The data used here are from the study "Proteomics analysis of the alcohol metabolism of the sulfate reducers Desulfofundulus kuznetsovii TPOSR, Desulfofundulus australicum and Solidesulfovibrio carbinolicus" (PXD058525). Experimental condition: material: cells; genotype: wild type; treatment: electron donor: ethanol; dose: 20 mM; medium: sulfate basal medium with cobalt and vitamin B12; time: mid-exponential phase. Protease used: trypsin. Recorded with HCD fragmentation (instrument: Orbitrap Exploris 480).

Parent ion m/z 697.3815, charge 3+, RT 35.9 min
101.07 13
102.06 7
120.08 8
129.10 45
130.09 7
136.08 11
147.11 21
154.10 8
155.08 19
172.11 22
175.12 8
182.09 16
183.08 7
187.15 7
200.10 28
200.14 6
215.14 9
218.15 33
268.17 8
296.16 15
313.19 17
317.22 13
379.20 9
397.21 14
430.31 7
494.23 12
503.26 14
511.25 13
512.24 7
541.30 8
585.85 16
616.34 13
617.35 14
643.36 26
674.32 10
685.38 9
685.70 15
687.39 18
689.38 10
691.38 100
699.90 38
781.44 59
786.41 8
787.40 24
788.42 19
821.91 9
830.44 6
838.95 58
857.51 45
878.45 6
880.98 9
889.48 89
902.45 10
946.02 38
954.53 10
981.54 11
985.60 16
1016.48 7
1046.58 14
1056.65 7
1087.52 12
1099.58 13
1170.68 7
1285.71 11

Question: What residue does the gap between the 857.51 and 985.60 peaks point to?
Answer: The peaks are 128.09 apart, matching lysine (K) with residue mass 128.09.

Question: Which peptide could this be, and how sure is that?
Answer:
1. QALTDYLDNAKGLQELVAK: 0.99

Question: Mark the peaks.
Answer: 101.07: a1+ | 102.06: immonium E | 129.10: y1-H2O+ | 130.09: y1-NH3+ | 136.08: immonium Y | 147.11: y1+ | 172.11: a2+ | 182.09: b2-H2O+ | 183.08: b2-NH3+ | 187.15: int LT-CO | 200.10: b2+ | 200.14: y2-H2O+ | 215.14: int LT | 218.15: y2+ | 296.16: b3-NH3+ | 313.19: b3+ | 317.22: y3+ | 397.21: b4-NH3+ | 430.31: y4+ | 511.25: b5-H2O+ | 512.24: b5-NH3+ | 585.85: y11++ | 643.36: y12++ | 674.32: b6-H2O+ | 691.38: prec-H2O+++ | 699.90: y13++ | 781.44: y14++ | 787.40: b7-H2O+ | 821.91: b15-H2O++ | 830.44: y15-NH3++ | 838.95: y15++ | 857.51: y8+ | 878.45: b16-H2O++ | 889.48: y16++ | 946.02: y17++ | 981.54: y18++ | 985.60: y9+ | 1016.48: b9-H2O+ | 1056.65: y10+ | 1087.52: b10-H2O+ | 1170.68: y11+ | 1285.71: y12+

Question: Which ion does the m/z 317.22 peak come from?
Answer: m/z 317.22: y3+, the last 3 residues (VAK), charge 1+.